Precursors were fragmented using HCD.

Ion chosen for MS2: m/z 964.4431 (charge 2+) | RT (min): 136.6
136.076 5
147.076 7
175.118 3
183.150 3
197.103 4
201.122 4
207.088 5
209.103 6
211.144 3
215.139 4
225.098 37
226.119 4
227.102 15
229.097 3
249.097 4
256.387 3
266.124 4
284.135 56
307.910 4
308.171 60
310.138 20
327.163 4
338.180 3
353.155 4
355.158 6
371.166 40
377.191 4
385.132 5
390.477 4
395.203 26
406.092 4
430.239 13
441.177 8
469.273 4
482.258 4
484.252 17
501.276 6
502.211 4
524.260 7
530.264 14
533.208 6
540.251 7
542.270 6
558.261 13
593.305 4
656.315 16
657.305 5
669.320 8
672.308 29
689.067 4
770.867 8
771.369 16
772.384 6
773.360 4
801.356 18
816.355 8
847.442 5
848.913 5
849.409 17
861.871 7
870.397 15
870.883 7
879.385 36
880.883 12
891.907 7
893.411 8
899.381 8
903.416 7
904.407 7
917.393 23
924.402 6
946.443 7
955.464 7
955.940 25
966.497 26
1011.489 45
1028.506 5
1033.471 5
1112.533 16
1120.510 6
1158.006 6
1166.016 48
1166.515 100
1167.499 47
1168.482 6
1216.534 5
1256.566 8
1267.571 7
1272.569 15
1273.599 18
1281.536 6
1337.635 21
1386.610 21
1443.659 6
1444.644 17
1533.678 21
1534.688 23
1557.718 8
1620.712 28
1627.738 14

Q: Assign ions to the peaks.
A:
y1 147.076
y2 284.135
y3 371.166
y4 484.252
y6 672.308
y7 801.356
y9 1011.489
y10 1112.533
y11 1272.569
y12 1386.610
y13 1533.678
y14 1620.712
y15++ 879.385
b3 308.171
b4 395.203
b5 542.270
b6 656.315
b8 917.393
b11 1256.566
b12++ 657.305
b13 1444.644
b14 1557.718
y2-H2O 266.124
y3-H2O 353.155
y15-NH3++ 870.883
b4-H2O 377.191
b5-H2O 524.260
b8-H2O 899.381
b15-NH3 1627.738
internal PI-CO 183.150
internal HS-CO 197.103
internal LS 201.122
internal HS-H2O 207.088
internal AH 209.103
internal PI 211.144
internal HS 225.098
internal LSH 338.180
y13 13C 1534.688

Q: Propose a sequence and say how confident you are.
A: VAHSFNC[Carbamidomethyl]TPIEGMLSHQ
Confidence: near certain, 99%